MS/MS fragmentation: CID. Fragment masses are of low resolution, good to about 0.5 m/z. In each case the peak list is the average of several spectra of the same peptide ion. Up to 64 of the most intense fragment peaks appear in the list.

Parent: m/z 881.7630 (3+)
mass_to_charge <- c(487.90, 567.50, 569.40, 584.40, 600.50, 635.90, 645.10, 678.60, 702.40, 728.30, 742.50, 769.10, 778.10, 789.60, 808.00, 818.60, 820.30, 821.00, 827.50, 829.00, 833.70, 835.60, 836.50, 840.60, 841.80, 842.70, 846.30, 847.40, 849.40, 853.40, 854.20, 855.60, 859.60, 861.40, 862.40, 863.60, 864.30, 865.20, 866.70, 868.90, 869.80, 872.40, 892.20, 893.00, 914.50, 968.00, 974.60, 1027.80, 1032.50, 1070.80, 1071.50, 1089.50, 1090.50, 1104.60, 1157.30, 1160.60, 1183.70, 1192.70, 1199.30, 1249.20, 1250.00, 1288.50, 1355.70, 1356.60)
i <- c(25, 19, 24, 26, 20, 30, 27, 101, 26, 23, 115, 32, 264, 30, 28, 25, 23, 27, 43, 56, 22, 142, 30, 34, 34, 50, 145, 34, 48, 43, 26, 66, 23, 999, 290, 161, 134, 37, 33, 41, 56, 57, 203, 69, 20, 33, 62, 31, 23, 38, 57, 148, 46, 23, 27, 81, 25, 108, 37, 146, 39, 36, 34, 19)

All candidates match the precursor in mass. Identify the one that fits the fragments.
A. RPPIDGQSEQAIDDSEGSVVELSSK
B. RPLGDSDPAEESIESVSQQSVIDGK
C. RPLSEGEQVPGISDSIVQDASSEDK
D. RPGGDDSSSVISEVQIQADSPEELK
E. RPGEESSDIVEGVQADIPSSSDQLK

RPGEESSDIVEGVQADIPSSSDQLK, labeled E. The matched b and y ions number 5 for A, 3 for B, 4 for C, 8 for D and 22 for E.

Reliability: almost certain, 99%
Annotated peaks: y8 (861.40); y8 iso1 (862.40); b15²⁺ (778.10); b17²⁺ (892.20); y10 (1089.50); b24²⁺ (1249.20); b16²⁺ (835.60); b14²⁺ (742.50); b23²⁺ (1192.70); b13²⁺ (678.60); y11 (1160.60); y9 (974.60); y10 iso1 (1090.50); y12 (1288.50); b13 (1355.70); b5 (569.40); b13 iso1 (1356.60)